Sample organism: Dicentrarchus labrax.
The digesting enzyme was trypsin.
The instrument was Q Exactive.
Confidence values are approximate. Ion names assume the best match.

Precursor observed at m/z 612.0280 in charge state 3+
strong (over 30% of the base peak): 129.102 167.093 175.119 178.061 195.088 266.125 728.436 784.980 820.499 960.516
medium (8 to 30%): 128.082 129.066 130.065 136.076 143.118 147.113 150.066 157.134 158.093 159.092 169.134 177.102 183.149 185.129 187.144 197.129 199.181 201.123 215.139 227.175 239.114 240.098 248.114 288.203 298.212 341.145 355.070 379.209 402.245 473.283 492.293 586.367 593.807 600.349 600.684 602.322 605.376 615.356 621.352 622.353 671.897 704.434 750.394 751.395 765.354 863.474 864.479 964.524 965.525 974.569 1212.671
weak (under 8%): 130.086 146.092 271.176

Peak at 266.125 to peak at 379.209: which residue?
The gap equals 113.084 and corresponds to leucine or isoleucine (L/I), which has a residue mass of 113.084.

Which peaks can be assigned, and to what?
175.119: y1 +R | 288.203: y2 +L | 960.516: y8 | 728.436: y12 2+ | 784.980: y13 2+ +L | 820.499: y14 2+ +A | 195.088: b2 +GH | 266.125: b3 +A | 379.209: b4 +L | 492.293: b5 +L | 605.376: b6 +I | 615.356: b11 2+ | 671.897: b12 2+ +L | 158.093: y1-NH3 | 271.176: y2-NH3 | 248.114: b3-H2O | 1212.671: b11-NH3 | 167.093: a2 | 157.134: AL-CO internal | 185.129: AL internal | 199.181: LL-CO internal | 227.175: LL internal | 298.212: ALL internal

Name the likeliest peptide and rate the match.
GHALLILRPEELGFLR
Reliability: 99%
Close rivals: none in contention

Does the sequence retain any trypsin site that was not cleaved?
Zero missed sites.

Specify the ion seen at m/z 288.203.
m/z 288.203 corresponds to y2, i.e. the last 2 residues (LR), charge 1+.

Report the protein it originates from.
ATP-dependent RNA helicase (A0A8P4G1W0), residues 506 to 521 (other genes whose proteins hold it: 7).